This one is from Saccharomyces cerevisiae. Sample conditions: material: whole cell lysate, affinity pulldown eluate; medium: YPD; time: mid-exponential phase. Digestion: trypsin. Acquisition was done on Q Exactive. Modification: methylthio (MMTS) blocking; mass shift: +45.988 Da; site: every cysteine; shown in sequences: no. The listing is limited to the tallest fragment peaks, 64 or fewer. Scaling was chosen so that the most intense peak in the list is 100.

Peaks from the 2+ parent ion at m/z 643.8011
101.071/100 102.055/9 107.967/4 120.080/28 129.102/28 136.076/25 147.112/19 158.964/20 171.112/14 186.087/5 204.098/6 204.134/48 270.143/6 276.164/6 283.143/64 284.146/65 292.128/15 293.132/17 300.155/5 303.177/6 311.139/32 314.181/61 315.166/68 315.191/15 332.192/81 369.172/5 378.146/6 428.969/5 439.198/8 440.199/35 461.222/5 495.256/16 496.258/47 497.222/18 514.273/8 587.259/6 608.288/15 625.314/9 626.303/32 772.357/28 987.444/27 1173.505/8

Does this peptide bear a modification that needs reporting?
No modification to report.

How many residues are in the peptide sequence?
11 residues.

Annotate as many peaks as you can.
276.164	y2
514.273	y4
772.357	y6
987.444	y8
1173.505	y10
587.259	y10++
171.112	b2
300.155	b3
496.258	y4-H2O
369.172	b4-H2O
101.071	imm Q
102.055	imm E

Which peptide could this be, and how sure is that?
LGESQEETHTR [firm, 99%]